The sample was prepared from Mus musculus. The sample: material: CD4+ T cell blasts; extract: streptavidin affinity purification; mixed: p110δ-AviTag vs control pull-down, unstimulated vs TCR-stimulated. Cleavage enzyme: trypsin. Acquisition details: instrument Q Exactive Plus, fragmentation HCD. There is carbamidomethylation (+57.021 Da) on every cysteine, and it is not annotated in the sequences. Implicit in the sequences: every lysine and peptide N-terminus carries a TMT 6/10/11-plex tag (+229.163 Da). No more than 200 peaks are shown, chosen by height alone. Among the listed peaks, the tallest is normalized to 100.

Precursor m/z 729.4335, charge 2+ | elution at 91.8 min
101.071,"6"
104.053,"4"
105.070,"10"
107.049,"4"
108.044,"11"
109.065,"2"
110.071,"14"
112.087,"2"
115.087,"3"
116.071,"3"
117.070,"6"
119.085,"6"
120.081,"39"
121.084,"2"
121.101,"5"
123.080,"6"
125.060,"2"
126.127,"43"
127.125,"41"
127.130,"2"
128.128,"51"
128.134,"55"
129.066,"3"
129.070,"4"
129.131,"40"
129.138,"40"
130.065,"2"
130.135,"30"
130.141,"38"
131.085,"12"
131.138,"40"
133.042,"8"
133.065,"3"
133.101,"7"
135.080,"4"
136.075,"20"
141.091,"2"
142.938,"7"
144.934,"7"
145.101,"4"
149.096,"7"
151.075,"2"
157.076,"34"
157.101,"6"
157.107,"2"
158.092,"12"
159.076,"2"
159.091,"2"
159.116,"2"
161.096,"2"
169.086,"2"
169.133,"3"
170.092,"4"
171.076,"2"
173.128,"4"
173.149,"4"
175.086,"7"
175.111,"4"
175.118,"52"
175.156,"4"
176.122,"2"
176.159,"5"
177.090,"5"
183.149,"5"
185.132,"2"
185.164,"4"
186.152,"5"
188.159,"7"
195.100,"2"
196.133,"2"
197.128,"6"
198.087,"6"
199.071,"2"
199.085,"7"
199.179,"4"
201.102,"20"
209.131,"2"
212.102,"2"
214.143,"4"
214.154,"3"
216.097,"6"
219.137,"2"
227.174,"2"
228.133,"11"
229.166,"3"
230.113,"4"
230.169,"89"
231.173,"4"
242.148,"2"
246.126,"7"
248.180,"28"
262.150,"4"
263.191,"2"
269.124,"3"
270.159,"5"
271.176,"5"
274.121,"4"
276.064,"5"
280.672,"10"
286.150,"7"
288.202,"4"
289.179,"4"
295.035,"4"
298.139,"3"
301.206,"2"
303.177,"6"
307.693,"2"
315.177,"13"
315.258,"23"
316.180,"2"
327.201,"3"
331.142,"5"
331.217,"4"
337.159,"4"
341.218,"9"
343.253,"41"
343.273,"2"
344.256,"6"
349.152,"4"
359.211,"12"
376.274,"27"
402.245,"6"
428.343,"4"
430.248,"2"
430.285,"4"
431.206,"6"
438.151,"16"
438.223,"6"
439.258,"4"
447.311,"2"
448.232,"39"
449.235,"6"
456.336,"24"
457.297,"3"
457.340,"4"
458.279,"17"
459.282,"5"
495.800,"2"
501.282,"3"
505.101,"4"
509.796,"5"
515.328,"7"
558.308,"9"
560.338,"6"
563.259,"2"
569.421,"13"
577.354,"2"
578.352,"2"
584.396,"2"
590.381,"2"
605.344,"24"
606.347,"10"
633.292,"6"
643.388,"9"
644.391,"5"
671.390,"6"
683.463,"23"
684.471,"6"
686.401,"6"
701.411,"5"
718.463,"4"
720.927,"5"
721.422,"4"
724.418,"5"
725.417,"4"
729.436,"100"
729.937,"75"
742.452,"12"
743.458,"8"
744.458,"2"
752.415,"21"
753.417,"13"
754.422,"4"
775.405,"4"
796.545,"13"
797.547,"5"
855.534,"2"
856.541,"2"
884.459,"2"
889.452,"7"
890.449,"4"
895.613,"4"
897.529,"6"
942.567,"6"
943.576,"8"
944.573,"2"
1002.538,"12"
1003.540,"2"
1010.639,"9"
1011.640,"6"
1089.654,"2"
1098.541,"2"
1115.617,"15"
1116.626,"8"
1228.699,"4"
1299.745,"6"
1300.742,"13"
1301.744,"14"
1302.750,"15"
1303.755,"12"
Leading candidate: LLLNLVDCIR - near certain
Molecular formula: C62[13C]4H117N16[15N]O17S
Calculated mass: 1456.8639 Da
Cleavages seen: 9 of 9
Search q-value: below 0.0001
Residues the ladder does not order: none
Identified fragments: 112.087 [Imm-R-NH3], 126.127 [tag reporter], 127.125 [tag reporter], 127.130 [tag reporter], 128.128 [tag reporter], 128.134 [tag reporter], 129.131 [tag reporter], 129.138 [tag reporter], 130.135 [tag reporter], 130.141 [tag reporter], 131.138 [tag reporter], 133.042 [Imm-C(cam)], 157.107 [y1-H2O], 158.092 [y1-NH3], 175.118 [y1], 176.122 [y1 iso1], 230.169 [intact tag], 231.173 [intact tag iso1], 271.176 [y2-NH3], 288.202 [y2], 315.258 [a1], 327.201 [internal NLV], 341.218 [internal LLN], 343.253 [b1], 344.256 [b1 iso1], 428.343 [a2], 431.206 [y3-NH3], 448.232 [y3], 449.235 [y3 iso1], 456.336 [b2], 457.340 [b2 iso1], 558.308 [y9++], 563.259 [y4], 569.421 [b3], 683.463 [b4], 684.471 [b4 iso1], 720.927 [prec-NH3++], 729.436 [prec++], 729.937 [prec++ iso1], 775.405 [y6], 796.545 [b5], 797.547 [b5 iso1], 889.452 [y7], 890.449 [y7 iso1], 895.613 [b6], 1002.538 [y8], 1003.540 [y8 iso1], 1010.639 [b7], 1011.640 [b7 iso1], 1115.617 [y9], 1116.626 [y9 iso1]